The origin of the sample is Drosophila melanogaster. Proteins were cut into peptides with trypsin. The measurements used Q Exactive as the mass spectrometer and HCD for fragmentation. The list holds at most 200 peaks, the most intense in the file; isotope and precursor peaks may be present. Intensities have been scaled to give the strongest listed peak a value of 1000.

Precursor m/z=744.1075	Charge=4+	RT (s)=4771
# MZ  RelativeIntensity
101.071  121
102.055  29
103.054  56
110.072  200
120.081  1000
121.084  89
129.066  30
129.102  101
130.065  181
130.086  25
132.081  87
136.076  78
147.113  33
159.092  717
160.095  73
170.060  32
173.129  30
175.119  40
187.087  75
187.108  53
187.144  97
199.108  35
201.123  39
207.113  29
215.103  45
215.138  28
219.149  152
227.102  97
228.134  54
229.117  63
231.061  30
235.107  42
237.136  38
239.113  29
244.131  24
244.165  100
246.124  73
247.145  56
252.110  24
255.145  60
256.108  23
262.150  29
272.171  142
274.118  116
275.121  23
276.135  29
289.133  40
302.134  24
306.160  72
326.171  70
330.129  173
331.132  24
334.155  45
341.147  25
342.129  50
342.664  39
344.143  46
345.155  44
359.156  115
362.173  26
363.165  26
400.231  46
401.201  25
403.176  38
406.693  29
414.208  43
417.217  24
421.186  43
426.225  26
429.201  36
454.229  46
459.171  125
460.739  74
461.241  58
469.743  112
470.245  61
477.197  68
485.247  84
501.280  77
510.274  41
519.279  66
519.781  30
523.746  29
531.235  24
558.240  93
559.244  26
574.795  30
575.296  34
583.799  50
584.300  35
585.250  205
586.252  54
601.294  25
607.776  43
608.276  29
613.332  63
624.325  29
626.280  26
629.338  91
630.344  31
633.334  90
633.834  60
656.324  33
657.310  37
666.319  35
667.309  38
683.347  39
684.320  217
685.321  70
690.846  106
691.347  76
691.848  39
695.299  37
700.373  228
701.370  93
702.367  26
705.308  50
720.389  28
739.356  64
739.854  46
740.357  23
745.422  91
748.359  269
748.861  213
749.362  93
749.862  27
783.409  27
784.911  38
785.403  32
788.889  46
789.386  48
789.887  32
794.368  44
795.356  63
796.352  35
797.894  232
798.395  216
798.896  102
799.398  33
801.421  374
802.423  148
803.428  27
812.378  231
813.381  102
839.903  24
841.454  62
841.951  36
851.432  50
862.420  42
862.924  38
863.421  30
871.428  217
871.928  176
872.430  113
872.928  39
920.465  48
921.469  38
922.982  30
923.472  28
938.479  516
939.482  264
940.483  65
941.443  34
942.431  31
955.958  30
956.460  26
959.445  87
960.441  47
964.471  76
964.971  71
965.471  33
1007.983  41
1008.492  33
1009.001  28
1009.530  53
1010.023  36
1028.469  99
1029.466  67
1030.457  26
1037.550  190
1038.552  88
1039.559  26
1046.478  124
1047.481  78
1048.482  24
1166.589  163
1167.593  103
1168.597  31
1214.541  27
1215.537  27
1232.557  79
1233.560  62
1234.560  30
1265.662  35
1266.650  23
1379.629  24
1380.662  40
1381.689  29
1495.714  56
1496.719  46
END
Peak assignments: 101.071 [imm. Q] | 102.055 [imm. E] | 110.072 [imm. H] | 120.081 [imm. F] | 121.084 [imm. F iso1] | 159.092 [imm. W] | 160.095 [imm. W iso1] | 175.119 [y1] | 187.108 [internal-VD-CO] | 201.123 [internal-EV-CO] | 207.113 [internal-FS-CO] | 215.103 [internal-VD] | 219.149 [internal-FV-CO] | 227.102 [b2-NH3] | 228.134 [internal-VQ] | 229.117 [internal-EV] | 231.061 [internal-DD] | 235.107 [internal-FS] | 237.136 [internal-VH] | 239.113 [internal-HT] | 244.131 [b2] | 246.124 [internal-SW-CO] | 247.145 [internal-FV] | 255.145 [y2-NH3] | 256.108 [internal-SW-H2O] | 272.171 [y2] | 274.118 [internal-SW] | 275.121 [internal-SW iso1] | 276.135 [internal-QF] | 306.160 [internal-WF-CO] | 326.171 [internal-PEV] | 330.129 [internal-VDD] | 331.132 [internal-VDD iso1] | 334.155 [internal-WF] | 341.147 [b3-H2O] | 342.129 [b3-NH3] | 342.664 [b6++] | 344.143 [internal-DVE] | 345.155 [internal-QFS-H2O] | 359.156 [b3] | 362.173 [internal-FVD] | 363.165 [internal-QFS] | 400.231 [y3] | 403.176 [internal-FSW-H2O] | 406.693 [b7++] | 421.186 [internal-FSW] | 429.201 [internal-VDDV] | 454.229 [internal-PEVQ] | 459.171 [internal-DDVE] | 460.739 [y8-H2O++] | 461.241 [y8-H2O++ iso1] | 469.743 [y8++] | 470.245 [y8++ iso1] | 477.197 [internal-FVDD] | 501.280 [y4] | 510.274 [y9-H2O++] | 519.279 [y9++] | 519.781 [y9++ iso1] | 523.746 [b9++] | 574.795 [y10-H2O++] | 575.296 [y10-H2O++ iso1] | 583.799 [y10++] | 584.300 [y10++ iso1] | 585.250 [b5] | 586.252 [b5 iso1] | 601.294 [internal-PEVQF] | 607.776 [b10-H2O++] | 608.276 [b10-H2O++ iso1] | 624.325 [y11-H2O++] | 629.338 [y5] | 630.344 [y5 iso1] | 633.334 [y11++] | 633.834 [y11++ iso1] | 656.324 [a6] | 683.347 [y6-NH3] | 684.320 [b6] | 685.321 [b6 iso1] | 690.846 [y12++] | 691.347 [y12++ iso1] | 691.848 [y12++ iso2] | 700.373 [y6] | 701.370 [y6 iso1] | 702.367 [y6 iso2] | 739.356 [y13-H2O++] | 739.854 [y13-H2O++ iso1] | 740.357 [y13-H2O++ iso2] | 748.359 [y13++] | 748.861 [y13++ iso1] | 749.362 [y13++ iso2] | 749.862 [y13++ iso3] | 783.409 [y7-H2O] | 788.889 [y14-H2O++] | 789.386 [y14-H2O++ iso1] | 789.887 [y14-H2O++ iso2] | 794.368 [b7-H2O] | 795.356 [b7-NH3] | 797.894 [y14++] | 798.395 [y14++ iso1] | 798.896 [y14++ iso2] | 799.398 [y14++ iso3] | 801.421 [y7] | 802.423 [y7 iso1] | 803.428 [y7 iso2] | 812.378 [b7] | 813.381 [b7 iso1] | 862.420 [y15-H2O++] | 862.924 [y15-H2O++ iso1] | 863.421 [y15-H2O++ iso2] | 871.428 [y15++] | 871.928 [y15++ iso1] | 872.430 [y15++ iso2] | 872.928 [y15++ iso3] | 920.465 [y8-H2O] | 921.469 [y8-H2O iso1] | 938.479 [y8] | 939.482 [y8 iso1] | 940.483 [y8 iso2] | 941.443 [b8-H2O] | 955.958 [y16-NH3++] | 956.460 [y16-NH3++ iso1] | 959.445 [b8] | 960.441 [b8 iso1] | 964.471 [y16++] | 964.971 [y16++ iso1] | 965.471 [y16++ iso2] | 1007.983 [y17++] | 1008.492 [y17++ iso1] | 1009.001 [y17++ iso2] | 1028.469 [b9-H2O] | 1029.466 [b9-H2O iso1] | 1037.550 [y9] | 1038.552 [y9 iso1] | 1039.559 [y9 iso2] | 1046.478 [b9] | 1047.481 [b9 iso1] | 1048.482 [b9 iso2] | 1166.589 [y10] | 1167.593 [y10 iso1] | 1168.597 [y10 iso2] | 1214.541 [b10-H2O] | 1215.537 [b10-NH3] | 1232.557 [b10] | 1233.560 [b10 iso1] | 1234.560 [b10 iso2] | 1265.662 [y11] | 1379.629 [b11] | 1495.714 [y13] | 1496.719 [y13 iso1]
Best candidate: KDDPEVQFSWFVDDVEVHTAQTQPR (99%)
Mods: none
Formula: C132H193N35O44
Calculated mass: 2972.3941 Da
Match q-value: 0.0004
Peptide ends: one end was not made by the enzyme
Residues the ladder does not order: K1-D2, P4-E5